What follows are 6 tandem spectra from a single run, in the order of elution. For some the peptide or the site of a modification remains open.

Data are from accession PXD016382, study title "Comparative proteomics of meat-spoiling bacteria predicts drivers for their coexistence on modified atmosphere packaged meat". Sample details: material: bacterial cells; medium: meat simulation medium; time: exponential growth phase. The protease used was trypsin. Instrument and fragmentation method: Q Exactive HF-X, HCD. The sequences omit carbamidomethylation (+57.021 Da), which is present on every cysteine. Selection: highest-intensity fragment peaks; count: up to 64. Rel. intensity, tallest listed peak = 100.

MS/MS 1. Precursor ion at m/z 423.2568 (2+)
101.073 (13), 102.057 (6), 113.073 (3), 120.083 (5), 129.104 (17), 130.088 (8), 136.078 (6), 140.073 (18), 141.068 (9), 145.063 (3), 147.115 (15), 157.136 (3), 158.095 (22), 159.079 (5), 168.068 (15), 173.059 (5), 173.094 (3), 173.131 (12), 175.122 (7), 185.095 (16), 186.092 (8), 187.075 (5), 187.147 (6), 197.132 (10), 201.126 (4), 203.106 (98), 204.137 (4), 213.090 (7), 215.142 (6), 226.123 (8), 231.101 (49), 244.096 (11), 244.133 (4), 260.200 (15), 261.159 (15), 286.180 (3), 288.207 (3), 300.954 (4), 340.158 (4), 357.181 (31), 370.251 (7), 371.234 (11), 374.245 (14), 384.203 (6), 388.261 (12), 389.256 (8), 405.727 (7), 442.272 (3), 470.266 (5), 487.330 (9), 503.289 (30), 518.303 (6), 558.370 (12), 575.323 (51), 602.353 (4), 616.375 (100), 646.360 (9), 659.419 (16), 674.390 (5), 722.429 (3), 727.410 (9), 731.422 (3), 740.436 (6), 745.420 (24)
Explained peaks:
147.115 → y(1)
204.137 → y(2)
261.159 → y(3)
374.245 → y(4)
487.330 → y(5)
558.370 → y(6)
659.419 → y(7)
186.092 → b(2)
129.104 → y(1)-H2O
130.088 → y(1)-NH3
244.133 → y(3)-NH3
158.095 → a(2)
First choice: NATAILGGK at M+1
Match probability: 90%
Mods: none
Elemental formula: C36H65N11O12
Matched intensity: 17%
Order not shown by the fragments: N1-A2

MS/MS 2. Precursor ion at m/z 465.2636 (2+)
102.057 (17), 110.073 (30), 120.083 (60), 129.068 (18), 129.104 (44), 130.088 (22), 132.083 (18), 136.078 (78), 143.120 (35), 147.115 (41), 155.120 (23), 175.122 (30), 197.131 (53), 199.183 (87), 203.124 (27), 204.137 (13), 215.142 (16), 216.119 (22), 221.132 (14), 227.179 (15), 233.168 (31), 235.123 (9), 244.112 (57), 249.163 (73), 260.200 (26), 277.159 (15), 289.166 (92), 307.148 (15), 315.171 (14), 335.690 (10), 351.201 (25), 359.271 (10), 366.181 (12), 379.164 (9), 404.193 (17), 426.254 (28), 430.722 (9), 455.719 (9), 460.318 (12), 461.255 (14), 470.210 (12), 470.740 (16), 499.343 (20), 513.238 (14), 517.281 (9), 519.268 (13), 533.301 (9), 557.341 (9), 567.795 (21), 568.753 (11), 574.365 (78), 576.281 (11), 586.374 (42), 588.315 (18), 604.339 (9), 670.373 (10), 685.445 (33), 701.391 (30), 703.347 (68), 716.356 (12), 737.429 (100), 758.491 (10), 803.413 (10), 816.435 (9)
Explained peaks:
175.122 → y(1)
289.166 → y(2)
404.193 → y(3)
517.281 → y(4)
588.315 → y(5)
703.347 → y(6)
816.435 → y(7)
227.179 → b(2)
199.183 → a(2)
First choice: LIDAIN(deam)NR
Match probability: 95%
Mods: deamidation on N6
Elemental formula: C39H68N12O14
Matched intensity: 20%
Order not shown by the fragments: none

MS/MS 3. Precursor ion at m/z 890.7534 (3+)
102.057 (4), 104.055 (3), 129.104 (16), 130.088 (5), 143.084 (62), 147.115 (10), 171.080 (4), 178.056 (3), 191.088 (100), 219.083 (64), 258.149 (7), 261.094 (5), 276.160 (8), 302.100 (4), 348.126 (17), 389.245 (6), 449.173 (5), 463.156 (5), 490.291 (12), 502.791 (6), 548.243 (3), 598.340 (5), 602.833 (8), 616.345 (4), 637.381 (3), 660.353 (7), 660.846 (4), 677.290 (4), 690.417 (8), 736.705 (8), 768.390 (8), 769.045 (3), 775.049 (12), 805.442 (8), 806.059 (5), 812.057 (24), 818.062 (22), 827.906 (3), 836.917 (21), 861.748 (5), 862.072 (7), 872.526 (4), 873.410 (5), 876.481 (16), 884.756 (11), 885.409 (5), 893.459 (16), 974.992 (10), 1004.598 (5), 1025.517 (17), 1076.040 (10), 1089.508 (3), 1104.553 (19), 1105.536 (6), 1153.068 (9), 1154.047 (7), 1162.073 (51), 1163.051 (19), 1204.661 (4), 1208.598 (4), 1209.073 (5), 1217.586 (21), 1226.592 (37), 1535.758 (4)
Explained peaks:
147.115 → y(1)
276.160 → y(2)
389.245 → y(3)
490.291 → y(4)
690.417 → y(6)
805.442 → y(7)
876.481 → y(8)
502.791 → y(9)++
1204.661 → y(11)
602.833 → y(11)++
660.353 → y(12)++
1535.758 → y(14)
768.390 → y(14)++
836.917 → y(15)++
893.459 → y(16)++
974.992 → y(17)++
1025.517 → y(18)++
1076.040 → y(19)++
1104.553 → y(20)++
1162.073 → y(21)++
775.049 → y(21)+++
1226.592 → y(22)++
818.062 → y(22)+++
861.748 → y(23)+++
219.083 → b(2)
348.126 → b(3)
463.156 → b(4)
129.104 → y(1)-H2O
130.088 → y(1)-NH3
258.149 → y(2)-H2O
827.906 → y(15)-H2O++
1153.068 → y(21)-H2O++
1217.586 → y(22)-H2O++
191.088 → a(2)
884.756 → precursor-H2O+++
261.094 → internal-ME
302.100 → internal-EN(deam)G
102.057 → imm. E
104.055 → imm. M
First choice: SMEN(deam)GTTYLHTDDAEKADTVTLEK
Match probability: 99%
Mods: deamidation on N4
Elemental formula: C111H176N28O46S
Matched intensity: 74%
Order not shown by the fragments: T11-D12, A14-E15, T19-V20

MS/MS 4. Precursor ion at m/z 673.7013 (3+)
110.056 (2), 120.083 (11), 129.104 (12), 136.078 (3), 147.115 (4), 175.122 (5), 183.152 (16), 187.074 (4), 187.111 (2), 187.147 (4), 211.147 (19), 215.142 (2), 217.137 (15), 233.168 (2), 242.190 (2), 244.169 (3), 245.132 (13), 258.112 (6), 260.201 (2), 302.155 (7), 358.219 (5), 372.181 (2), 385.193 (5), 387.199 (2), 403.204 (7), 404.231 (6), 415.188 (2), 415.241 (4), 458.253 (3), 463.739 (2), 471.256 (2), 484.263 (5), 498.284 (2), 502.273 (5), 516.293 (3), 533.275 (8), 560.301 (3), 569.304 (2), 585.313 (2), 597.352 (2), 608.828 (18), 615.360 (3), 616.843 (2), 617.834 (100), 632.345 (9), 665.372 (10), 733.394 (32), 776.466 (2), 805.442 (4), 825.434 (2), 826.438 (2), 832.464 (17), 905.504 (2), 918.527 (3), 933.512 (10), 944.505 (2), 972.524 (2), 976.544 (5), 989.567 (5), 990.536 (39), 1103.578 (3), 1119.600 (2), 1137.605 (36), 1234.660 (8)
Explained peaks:
147.115 → y(1)
776.466 → y(7)
905.504 → y(8)
976.544 → y(9)
187.074 → b(2)
129.104 → y(1)-H2O
463.739 → b(9)-H2O++
First choice: AN(deam)KTDLVNSVAEATELSKK
Match probability: 45%
Other candidates: ANKTDLVN(deam)SVAEATELSKK (20%)
Same sequence; the site is what is uncertain.

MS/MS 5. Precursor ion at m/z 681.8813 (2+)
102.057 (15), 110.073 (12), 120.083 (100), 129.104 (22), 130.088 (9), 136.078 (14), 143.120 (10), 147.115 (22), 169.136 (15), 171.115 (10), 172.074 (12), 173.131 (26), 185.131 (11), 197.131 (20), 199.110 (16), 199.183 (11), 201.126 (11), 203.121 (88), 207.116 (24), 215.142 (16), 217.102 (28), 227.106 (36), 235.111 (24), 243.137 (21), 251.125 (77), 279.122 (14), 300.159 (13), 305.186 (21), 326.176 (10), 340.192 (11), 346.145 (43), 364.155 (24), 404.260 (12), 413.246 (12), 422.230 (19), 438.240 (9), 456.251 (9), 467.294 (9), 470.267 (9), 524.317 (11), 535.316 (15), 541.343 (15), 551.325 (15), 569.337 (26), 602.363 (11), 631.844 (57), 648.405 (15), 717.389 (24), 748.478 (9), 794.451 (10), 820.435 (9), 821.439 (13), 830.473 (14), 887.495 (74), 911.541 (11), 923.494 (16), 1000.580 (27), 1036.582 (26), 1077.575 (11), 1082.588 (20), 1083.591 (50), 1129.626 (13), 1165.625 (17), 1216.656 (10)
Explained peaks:
147.115 → y(1)
305.186 → y(3)
404.260 → y(4)
794.451 → y(7)
923.494 → y(8)
1036.582 → y(9)
1165.625 → y(10)
631.844 → y(11)++
197.131 → b(2)
326.176 → b(3)
129.104 → y(1)-H2O
130.088 → y(1)-NH3
169.136 → a(2)
102.057 → imm. E
136.078 → imm. Y
First choice: VPELENYLVGTK at M+1
Match probability: 99%
Mods: none
Elemental formula: C62H100N14O20
Matched intensity: 21%
Order not shown by the fragments: N6-L8, G10-T11

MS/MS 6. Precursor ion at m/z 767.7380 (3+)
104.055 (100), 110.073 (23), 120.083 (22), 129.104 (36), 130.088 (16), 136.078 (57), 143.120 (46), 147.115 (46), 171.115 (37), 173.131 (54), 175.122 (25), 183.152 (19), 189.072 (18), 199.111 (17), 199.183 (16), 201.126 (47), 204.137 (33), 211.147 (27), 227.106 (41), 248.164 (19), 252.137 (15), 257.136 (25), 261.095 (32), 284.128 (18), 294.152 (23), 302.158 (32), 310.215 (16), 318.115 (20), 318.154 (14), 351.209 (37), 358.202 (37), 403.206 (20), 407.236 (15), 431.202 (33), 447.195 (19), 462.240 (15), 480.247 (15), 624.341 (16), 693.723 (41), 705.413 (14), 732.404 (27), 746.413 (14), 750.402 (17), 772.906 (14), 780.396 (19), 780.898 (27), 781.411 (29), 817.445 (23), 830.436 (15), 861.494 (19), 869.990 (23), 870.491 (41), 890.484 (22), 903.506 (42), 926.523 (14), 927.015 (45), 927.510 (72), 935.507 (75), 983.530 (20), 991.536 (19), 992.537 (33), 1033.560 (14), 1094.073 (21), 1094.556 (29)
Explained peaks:
147.115 → y(1)
294.152 → y(2)
407.236 → y(3)
732.404 → y(6)
780.898 → y(13)++
830.436 → y(14)++
935.507 → y(16)++
171.115 → b(2)
302.158 → b(3)
431.202 → b(4)
129.104 → y(1)-H2O
130.088 → y(1)-NH3
903.506 → y(16)-CH4SO++
143.120 → a(2)
403.206 → a(4)
310.215 → internal-PLV
318.115 → internal-GME
104.055 → imm. M
110.073 → imm. H
120.083 → imm. F
First choice: LGMEPLVTINHFDTPVELM(ox)K at M+1
Match probability: 90%
Mods: oxidation on M19
Elemental formula: C103H166N24O31S2
Matched intensity: 37%
Order not shown by the fragments: L1-G2, P5-L6, T8-T14, P15-E17